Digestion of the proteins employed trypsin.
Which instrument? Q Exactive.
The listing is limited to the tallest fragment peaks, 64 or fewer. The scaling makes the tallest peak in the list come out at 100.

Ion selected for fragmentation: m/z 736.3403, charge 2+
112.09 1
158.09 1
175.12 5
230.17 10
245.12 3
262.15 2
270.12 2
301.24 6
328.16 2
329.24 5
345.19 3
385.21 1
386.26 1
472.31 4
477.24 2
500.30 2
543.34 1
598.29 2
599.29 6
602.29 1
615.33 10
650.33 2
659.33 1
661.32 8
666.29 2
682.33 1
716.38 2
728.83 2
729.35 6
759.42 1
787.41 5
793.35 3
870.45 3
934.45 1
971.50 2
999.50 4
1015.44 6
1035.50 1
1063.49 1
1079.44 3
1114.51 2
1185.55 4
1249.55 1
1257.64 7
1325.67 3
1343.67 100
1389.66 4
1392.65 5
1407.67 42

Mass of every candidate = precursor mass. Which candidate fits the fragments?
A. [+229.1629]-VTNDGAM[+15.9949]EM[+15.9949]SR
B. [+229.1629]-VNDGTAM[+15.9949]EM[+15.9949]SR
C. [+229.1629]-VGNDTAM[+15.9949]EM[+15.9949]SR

C, sequence [+229.1629]-VGNDTAM[+15.9949]EM[+15.9949]SR.

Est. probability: 99%
Identified fragments:
ion	m/z
y1	175.12
y2	262.15
b1	329.24
b2	386.26
b3	500.30
b4	615.33
b5	716.38
b6	787.41
b7	934.45
b8	1063.49
y1-17	158.09
y2-17	245.12
y3-64	345.19
y7-64	793.35
y10-64	1079.44
b7-64	870.45
b8-64	999.50
a1	301.24
a3	472.31
a6	759.42
a8	1035.50
imm(R-17)	112.09
cleaved tag	230.17